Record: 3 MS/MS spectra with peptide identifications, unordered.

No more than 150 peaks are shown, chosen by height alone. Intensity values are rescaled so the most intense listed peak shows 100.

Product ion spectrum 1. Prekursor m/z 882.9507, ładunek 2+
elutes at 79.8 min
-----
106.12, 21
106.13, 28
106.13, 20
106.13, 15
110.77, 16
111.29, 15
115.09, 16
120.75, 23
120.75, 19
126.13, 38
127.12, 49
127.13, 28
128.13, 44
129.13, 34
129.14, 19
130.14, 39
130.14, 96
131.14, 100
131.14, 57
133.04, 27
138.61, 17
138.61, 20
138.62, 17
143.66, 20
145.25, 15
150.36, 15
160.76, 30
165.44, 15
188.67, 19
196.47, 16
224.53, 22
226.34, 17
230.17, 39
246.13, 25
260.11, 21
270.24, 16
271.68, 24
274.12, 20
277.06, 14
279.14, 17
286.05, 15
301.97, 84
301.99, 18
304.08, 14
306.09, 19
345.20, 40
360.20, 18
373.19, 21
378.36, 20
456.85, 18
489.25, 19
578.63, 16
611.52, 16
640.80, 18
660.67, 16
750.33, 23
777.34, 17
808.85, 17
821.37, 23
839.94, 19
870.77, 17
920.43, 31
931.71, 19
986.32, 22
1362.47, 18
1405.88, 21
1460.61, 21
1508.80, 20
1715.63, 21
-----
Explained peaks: 360.20: y3 +QGR; 345.20: b1 +(+229.16)-D; 489.25: b3 +SG; 750.33: b5 +C(+57.02)T; 821.37: b6 +A; 920.43: b7 +V; 133.04: imm(C(cam)); 230.17: tag ion; 126.13: reporter; 127.12: reporter; 127.13: reporter; 128.13: reporter; 129.13: reporter; 129.14: reporter; 130.14: reporter; 130.14: reporter; 131.14: reporter; 131.14: reporter
Putative peptide: (+229.16)-DSGC(+57.02)TAVVC(+57.02)LLQGR (confidence 0.90)
Precursor error: +0.4 ppm

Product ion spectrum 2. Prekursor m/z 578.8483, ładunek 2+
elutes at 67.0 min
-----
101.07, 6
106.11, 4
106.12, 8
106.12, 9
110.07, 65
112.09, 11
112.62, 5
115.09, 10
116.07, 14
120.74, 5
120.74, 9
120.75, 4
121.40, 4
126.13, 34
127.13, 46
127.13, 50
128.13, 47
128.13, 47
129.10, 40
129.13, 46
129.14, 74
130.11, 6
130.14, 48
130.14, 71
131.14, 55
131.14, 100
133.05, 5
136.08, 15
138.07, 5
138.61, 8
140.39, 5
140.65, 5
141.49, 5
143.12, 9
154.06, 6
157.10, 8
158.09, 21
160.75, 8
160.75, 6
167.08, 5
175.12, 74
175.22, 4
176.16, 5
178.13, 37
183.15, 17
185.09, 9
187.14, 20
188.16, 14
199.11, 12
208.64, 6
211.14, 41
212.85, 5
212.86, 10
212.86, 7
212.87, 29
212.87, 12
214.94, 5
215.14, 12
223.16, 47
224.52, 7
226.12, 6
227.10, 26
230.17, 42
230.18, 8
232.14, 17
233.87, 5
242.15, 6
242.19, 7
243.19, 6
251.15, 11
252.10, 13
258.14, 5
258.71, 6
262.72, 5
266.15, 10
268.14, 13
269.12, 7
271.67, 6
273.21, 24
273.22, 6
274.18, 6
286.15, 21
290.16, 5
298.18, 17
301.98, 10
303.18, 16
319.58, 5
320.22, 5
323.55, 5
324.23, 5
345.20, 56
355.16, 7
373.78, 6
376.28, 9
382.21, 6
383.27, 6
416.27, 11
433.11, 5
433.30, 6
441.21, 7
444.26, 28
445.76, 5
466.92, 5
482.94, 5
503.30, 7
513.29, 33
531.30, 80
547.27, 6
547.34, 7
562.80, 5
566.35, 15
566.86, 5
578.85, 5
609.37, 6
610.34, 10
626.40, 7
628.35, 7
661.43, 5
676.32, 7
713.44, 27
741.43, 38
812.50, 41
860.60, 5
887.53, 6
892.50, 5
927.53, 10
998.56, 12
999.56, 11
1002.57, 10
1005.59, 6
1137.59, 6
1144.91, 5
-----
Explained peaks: 175.12: y1 +R; 303.18: y2 +Q; 626.40: y5 +PLI; 812.50: y7 +VS; 345.20: b1 +(+229.16)-D; 444.26: b2 +V; 531.30: b3 +S; 628.35: b4 +P; 741.43: b5 +L; 158.09: y1-NH3; 286.15: y2-NH3; 609.37: y5-NH3; 513.29: b3-H2O; 610.34: b4-H2O; 416.27: a2; 503.30: a3; 713.44: a5; 578.85: prec^2; 298.18: int. SPL; 324.23: int. PLI; 101.07: imm(Q); 112.09: imm(R-NH3); 230.17: tag ion; 126.13: reporter; 127.13: reporter; 127.13: reporter; 128.13: reporter; 128.13: reporter; 129.13: reporter; 129.14: reporter; 130.14: reporter; 130.14: reporter; 131.14: reporter; 131.14: reporter
Putative peptide: (+229.16)-DVSPLIQR (confidence 0.99)
Precursor error: +0.5 ppm

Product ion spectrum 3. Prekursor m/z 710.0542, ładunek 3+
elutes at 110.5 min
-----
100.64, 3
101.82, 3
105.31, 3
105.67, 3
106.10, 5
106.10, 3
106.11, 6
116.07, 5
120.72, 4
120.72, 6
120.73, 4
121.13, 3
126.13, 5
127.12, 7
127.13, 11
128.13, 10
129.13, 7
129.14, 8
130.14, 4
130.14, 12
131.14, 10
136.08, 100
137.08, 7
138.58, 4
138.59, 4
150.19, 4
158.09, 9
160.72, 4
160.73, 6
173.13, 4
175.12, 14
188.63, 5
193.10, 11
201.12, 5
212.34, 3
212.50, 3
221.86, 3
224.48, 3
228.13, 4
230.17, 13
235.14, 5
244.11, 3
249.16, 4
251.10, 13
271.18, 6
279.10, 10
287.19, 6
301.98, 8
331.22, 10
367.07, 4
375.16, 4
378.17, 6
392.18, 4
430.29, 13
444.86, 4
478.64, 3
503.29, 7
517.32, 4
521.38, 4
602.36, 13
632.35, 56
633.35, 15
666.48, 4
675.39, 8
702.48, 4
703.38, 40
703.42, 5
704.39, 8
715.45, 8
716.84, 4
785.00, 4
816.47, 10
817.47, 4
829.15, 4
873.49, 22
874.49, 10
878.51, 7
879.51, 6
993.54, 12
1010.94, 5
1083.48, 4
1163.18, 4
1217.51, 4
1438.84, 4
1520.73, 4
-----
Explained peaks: 175.12: y1 +R; 503.29: y4 +QSL; 602.36: y5 +V; 715.45: y6 +I; 878.51: y7 +Y; 993.54: y8 +D; 331.22: b1 +(+229.16)-T; 430.29: b2 +V; 517.32: b3 +S; 632.35: b4 +D; 703.38: b5 +A; 816.47: b6 +L; 873.49: b7 +G; 158.09: y1-NH3; 271.18: y2-NH3; 675.39: a5; 173.13: int. SL-CO; 201.12: int. SL; 228.13: int. VQ; 251.10: int. DY-CO; 279.10: int. DY; 378.17: int. YVD; 392.18: int. DYI; 136.08: imm(Y); 230.17: tag ion; 126.13: reporter; 127.12: reporter; 127.13: reporter; 128.13: reporter; 129.13: reporter; 129.14: reporter; 130.14: reporter; 130.14: reporter; 131.14: reporter; 137.08: imm(Y) M+1; 633.35: b4 M+1; 704.39: b5 M+1; 817.47: b6 M+1; 874.49: b7 M+1; 879.51: y7 M+1
Putative peptide: (+229.16)-TVSDALGYVDYIVQSLR (confidence 0.99)
Precursor error: -0.3 ppm

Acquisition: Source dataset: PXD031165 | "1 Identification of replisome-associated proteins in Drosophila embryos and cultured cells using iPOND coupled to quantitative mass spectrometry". Species: Drosophila melanogaster. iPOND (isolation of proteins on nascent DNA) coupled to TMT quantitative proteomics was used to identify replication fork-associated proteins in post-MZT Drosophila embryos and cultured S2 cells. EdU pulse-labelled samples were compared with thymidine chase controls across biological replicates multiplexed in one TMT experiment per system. Sample details: material: whole embryos; time: 3-5 h after egg laying (post-MZT); extract: iPOND streptavidin pull-down of EdU-labelled nascent chromatin; multiplexed conditions: EdU pulse and thymidine chase replicates. The protease here was trypsin. Fragmented by HCD.